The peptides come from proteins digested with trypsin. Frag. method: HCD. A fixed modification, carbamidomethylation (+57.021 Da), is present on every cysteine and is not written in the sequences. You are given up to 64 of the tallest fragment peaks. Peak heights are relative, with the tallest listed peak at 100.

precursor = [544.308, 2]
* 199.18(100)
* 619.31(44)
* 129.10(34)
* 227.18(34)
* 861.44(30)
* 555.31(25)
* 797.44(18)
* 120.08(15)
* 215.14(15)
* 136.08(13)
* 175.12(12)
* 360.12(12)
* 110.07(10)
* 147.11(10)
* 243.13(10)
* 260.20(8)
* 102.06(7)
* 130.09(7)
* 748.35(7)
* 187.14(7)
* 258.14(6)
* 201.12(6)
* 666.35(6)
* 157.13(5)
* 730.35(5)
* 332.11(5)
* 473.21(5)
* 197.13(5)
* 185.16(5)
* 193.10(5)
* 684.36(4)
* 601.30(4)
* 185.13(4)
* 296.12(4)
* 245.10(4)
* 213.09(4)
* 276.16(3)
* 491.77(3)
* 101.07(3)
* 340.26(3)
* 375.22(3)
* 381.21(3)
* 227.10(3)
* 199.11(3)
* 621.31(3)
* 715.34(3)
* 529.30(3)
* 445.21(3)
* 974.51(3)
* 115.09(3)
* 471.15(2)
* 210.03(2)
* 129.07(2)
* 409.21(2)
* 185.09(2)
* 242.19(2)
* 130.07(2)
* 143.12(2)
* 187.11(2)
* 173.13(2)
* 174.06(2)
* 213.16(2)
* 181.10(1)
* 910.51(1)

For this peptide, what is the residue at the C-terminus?
It is lysine (K).

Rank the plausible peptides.
- IILEPM[Oxidation]DLK (99%)

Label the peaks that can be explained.
ion	m/z
immonium E	102.06
y1-H2O	129.10
y1-NH3	130.09
y1	147.11
internal EP-CO	199.11
a2	199.18
internal LE-CO	215.14
internal EP	227.10
b2	227.18
y2-H2O	242.19
internal LE	243.13
internal PM[Oxidation]	245.10
y2	260.20
b3	340.26
internal PM[Oxidation]D	360.12
y3	375.22
internal PM[Oxidation]DL	473.21
y5-CH4SO	555.31
y5-H2O	601.30
y5	619.31
y6-CH4SO	684.36
y6-H2O	730.35
y6	748.35
y7-CH4SO	797.44
y7	861.44

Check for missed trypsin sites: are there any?
No missed sites.